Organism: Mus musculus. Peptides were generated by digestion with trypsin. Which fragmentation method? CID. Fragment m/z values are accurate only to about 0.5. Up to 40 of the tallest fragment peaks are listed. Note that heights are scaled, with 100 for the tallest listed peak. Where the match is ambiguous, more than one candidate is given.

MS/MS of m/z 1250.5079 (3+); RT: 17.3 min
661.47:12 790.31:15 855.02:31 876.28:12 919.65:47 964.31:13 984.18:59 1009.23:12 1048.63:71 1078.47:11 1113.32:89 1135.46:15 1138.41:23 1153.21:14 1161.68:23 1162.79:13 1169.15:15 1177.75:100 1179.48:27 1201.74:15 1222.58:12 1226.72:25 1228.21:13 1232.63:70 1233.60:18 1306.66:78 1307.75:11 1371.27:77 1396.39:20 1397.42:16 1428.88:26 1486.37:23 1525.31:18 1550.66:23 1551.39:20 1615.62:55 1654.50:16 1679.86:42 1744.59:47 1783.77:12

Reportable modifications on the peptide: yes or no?
Yes. Reportable: a TMTpro tag on the N-terminus and a TMTpro tag on K1.

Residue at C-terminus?
That is aspartate (D).

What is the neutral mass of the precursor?
The neutral mass is 3748.502 Da, from (m/z − 1.00728) × 3.

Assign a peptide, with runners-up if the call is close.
{"[TMTpro]-K[TMTpro]NEPEDEEEEEEEEEEEDDEEEEED": "very high, 99%"}

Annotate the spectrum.
ion	m/z
b6++	661.47
b8++	790.31
b9++	855.02
y7-H2O	876.28
b10++	919.65
b11++	984.18
y8	1009.23
b12++	1048.63
b13++	1113.32
y9	1138.41
b14++	1177.75
b16++	1306.66
b17++	1371.27
y11	1396.39
y11 M+1	1397.42
b18++	1428.88
b19++	1486.37
y12	1525.31
b20++	1550.66
b21++	1615.62
y13	1654.50
b22++	1679.86
b23++	1744.59
y14	1783.77

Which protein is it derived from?
High mobility group protein B2 (Hmgb2, P30681), residues 184 to 208.